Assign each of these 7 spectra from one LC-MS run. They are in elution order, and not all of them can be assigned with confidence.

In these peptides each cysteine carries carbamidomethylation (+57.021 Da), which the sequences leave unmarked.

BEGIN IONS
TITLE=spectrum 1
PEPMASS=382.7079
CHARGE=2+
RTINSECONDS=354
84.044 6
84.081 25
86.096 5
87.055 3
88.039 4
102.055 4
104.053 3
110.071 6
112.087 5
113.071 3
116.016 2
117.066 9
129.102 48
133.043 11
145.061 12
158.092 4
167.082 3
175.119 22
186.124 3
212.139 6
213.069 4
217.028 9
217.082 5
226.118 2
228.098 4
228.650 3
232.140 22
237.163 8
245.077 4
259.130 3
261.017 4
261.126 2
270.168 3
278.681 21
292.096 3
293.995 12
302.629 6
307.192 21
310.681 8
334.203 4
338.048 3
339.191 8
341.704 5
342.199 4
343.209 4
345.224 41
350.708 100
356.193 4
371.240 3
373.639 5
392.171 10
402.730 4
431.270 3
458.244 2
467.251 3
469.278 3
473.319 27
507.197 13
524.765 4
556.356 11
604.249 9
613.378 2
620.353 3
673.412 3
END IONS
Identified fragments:
175.119 y1 +R
232.140 y2 +G
345.224 y3 +I
473.319 y4 +K
237.163 y4++
620.353 y5 +M[+15.9949]
310.681 y5++
339.191 y6++ +G
145.061 b2 +SG
292.096 b3 +M[+15.9949]
158.092 y1-NH3
228.650 y4-NH3++
556.356 y5-CH4SO
278.681 y5-CH4SO++
613.378 y6-CH4SO
307.192 y6-CH4SO++
228.098 b3-CH4SO
356.193 b4-CH4SO
469.278 b5-CH4SO
117.066 a2
350.708 precursor-CH4SO++
84.081 immonium K-NH3
86.096 immonium L/I
104.053 immonium M
112.087 immonium R-NH3
Match: SGM[+15.9949]KIGR, 90%
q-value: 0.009; Source protein: Small ribosomal subunit protein uS11 (RPS14, P62263); Residues the ladder does not order: none

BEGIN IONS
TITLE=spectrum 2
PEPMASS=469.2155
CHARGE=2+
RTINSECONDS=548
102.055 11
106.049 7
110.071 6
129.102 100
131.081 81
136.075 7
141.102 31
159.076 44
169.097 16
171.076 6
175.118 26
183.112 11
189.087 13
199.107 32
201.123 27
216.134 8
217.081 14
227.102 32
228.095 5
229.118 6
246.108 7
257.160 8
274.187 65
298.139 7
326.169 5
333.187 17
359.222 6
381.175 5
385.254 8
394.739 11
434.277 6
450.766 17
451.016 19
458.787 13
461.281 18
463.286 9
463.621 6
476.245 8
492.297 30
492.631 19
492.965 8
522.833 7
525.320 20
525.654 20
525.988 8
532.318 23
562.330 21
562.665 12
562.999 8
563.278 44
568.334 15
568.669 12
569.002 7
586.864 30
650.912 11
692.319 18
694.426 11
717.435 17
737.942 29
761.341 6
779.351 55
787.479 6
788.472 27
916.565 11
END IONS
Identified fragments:
175.118 y1 +R
476.245 y4 +SVD
563.278 y5 +S
692.319 y6 +E
779.351 y7 +S
159.076 b2 +TG
246.108 b3 +S
761.341 y7-H2O
381.175 y7-H2O++
228.095 b3-H2O
131.081 a2
102.055 immonium E
Match: TGSESSVDR, 85%
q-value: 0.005; Source protein: Coatomer subunit gamma-2 (COPG2, Q9UBF2); Residues the ladder does not order: T1-G2, S6-D8

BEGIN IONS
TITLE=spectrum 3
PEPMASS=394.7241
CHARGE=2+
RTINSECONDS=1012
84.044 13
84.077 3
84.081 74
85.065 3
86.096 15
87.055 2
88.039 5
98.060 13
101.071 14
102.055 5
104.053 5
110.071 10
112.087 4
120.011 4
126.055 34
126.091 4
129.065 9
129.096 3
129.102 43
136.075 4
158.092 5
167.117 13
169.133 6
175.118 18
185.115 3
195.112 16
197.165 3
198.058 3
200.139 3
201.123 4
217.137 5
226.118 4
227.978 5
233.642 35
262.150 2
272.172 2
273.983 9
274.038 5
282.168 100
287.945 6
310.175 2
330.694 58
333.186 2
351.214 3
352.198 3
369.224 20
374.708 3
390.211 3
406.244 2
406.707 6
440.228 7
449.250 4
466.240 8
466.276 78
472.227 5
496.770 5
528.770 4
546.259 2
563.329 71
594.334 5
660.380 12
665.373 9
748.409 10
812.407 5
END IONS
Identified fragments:
175.118 y1 +R
272.172 y2 +P
369.224 y3 +P
466.276 y4 +P
233.642 y4++
563.329 y5 +P
282.168 y5++
660.380 y6 +P
330.694 y6++
226.118 b2 +QP
158.092 y1-NH3
351.214 y3-H2O
352.198 y3-NH3
449.250 y4-NH3
101.071 a1
167.117 PP-CO internal
195.112 PP internal
84.044 immonium Q-NH3
112.087 immonium R-NH3
Match: QPPPPPR, 95%
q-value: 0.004; Residues the ladder does not order: none

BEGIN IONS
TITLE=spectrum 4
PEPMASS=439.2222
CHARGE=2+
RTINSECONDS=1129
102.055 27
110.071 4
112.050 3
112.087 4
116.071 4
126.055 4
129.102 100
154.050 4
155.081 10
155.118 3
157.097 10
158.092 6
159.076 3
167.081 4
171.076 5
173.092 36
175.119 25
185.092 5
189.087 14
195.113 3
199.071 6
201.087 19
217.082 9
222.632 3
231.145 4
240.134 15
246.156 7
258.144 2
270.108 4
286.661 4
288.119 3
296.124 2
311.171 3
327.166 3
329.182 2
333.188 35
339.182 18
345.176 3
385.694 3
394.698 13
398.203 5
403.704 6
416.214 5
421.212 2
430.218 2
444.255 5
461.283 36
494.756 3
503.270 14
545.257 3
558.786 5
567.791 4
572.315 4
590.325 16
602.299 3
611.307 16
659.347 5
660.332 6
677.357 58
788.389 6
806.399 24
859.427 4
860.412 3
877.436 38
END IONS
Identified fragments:
175.119 y1 +R
246.156 y2 +A
333.188 y3 +S
461.283 y4 +K
231.145 y4++
590.325 y5 +E
677.357 y6 +S
339.182 y6++
806.399 y7 +E
403.704 y7++
201.087 b2 +AE
288.119 b3 +S
545.257 b5 +EK
158.092 y1-NH3
444.255 y4-NH3
222.632 y4-NH3++
572.315 y5-H2O
286.661 y5-H2O++
659.347 y6-H2O
660.332 y6-NH3
788.389 y7-H2O
394.698 y7-H2O++
270.108 b3-H2O
173.092 a2
430.218 precursor-H2O++
877.436 precursor
159.076 SA internal
189.087 ES-CO internal
199.071 ES-H2O internal
217.082 ES internal
240.134 EK-H2O internal
258.144 EK internal
327.166 SEK-H2O internal
345.176 SEK internal
416.214 EKSA internal
102.055 immonium E
112.087 immonium R-NH3
Match: AESEKSAR, 98%
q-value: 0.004; Source protein: Neurofilament protein (NF220, Q25388); Residues the ladder does not order: none

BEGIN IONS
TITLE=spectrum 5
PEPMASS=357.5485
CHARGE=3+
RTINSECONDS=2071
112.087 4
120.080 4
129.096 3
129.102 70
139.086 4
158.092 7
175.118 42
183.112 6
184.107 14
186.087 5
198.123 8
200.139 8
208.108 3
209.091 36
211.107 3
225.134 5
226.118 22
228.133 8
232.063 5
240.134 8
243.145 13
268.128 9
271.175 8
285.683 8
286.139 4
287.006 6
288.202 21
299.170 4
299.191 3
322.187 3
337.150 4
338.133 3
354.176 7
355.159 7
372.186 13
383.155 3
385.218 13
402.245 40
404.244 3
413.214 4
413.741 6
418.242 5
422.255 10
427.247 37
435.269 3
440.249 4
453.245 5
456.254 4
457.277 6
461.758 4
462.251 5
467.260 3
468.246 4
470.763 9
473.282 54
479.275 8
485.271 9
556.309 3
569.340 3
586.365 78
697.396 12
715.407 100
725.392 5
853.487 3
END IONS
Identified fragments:
175.118 y1 +R
288.202 y2 +I
402.245 y3 +N
473.282 y4 +A
586.365 y5 +L
715.407 y6 +E
422.255 y7++ +K
479.275 y8++ +N
228.133 b2 +IN
485.271 b4 +KE
158.092 y1-NH3
271.175 y2-NH3
385.218 y3-NH3
456.254 y4-NH3
569.340 y5-NH3
697.396 y6-H2O
413.741 y7-NH3++
470.763 y8-NH3++
211.107 b2-NH3
467.260 b4-H2O
468.246 b4-NH3
440.249 b8-NH3++
200.139 a2
457.277 a4
186.087 AN internal
243.145 NK internal
299.170 LAN internal
354.176 NKE-H2O internal
372.186 NKE internal
112.087 immonium R-NH3
Match: INKELANIR, 99%
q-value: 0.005; Residues the ladder does not order: none

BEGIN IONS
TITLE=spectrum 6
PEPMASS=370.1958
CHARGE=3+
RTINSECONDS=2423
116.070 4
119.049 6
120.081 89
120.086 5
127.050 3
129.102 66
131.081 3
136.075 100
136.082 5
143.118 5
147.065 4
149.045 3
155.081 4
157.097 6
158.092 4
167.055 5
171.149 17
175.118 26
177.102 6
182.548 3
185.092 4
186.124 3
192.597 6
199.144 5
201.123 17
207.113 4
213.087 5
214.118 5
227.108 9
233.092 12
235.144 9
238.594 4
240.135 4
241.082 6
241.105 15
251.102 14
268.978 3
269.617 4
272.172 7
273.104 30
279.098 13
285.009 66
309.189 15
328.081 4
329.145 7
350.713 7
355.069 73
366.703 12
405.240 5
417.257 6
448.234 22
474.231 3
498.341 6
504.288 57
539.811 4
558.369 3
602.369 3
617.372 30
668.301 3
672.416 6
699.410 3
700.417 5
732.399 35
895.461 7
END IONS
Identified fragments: none
Match: no confident match

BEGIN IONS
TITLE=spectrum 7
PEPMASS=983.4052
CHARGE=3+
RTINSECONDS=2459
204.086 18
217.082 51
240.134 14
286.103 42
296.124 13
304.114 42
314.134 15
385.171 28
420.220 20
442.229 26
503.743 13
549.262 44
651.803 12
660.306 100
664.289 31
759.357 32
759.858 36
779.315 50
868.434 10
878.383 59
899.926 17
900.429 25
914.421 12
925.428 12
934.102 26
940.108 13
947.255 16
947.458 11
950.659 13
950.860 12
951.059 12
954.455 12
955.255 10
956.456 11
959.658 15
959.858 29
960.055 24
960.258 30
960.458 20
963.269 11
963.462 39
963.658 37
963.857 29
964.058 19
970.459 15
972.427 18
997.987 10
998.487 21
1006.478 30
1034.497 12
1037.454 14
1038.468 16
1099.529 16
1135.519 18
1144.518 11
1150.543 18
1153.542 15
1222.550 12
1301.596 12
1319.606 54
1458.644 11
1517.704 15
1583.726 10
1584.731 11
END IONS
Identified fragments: none
Match: unidentified

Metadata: Species listed for the study: Homo sapiens and Doryteuthis pealeii. The study examines how extensive ADAR-mediated RNA editing (protein recoding) in the squid Doryteuthis pealeii reshapes the proteome, covering protein abundance, stability, subcellular localization, post-translational modifications and enzyme activity. It uses multi-protease abundance proteomics, phosphoproteomics and solvent-shift assays, with follow-up functional work on edited variants of the E3 ligase MARCHF5. The sample was digested using trypsin. Mass spectrometer Orbitrap Exploris 480, fragmentation HCD.